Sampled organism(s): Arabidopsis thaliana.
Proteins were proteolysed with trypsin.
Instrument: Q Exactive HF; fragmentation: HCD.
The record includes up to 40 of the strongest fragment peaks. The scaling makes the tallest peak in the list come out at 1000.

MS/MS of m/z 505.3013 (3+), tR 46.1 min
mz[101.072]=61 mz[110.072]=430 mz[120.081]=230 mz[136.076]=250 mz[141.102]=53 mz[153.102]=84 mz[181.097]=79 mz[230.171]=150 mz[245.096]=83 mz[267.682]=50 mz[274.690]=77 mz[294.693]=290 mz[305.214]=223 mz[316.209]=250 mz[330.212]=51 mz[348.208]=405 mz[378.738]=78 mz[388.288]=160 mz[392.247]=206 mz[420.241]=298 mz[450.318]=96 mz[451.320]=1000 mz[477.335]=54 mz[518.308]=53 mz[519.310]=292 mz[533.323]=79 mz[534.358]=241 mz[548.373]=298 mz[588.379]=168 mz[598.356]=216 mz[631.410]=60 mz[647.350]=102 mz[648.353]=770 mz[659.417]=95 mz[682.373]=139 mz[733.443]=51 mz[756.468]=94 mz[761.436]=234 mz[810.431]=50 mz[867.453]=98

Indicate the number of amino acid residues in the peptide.
It has 8 residues.

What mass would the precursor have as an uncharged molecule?
The calculation (m/z − 1.00728) × 3 returns 1512.882 Da.

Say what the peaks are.
y1+: 451.32
y2+: 548.37
y2++: 274.69
b1+: 420.24
b2+: 519.31
b3+: 682.37
b4+: 810.43
b5+: 867.45
a1+: 392.25
imm(Q): 101.07
imm(Y): 136.08
intact tag: 305.21

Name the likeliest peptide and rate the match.
(tmtpro)-DVYQGVPK(tmtpro)
How sure: 99%

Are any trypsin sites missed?
It has none.

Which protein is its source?
Vacuolar-processing enzyme gamma-isozyme (At4g32940, Q39119), residues 124 to 131 (not unique: other genes encoding it, 1).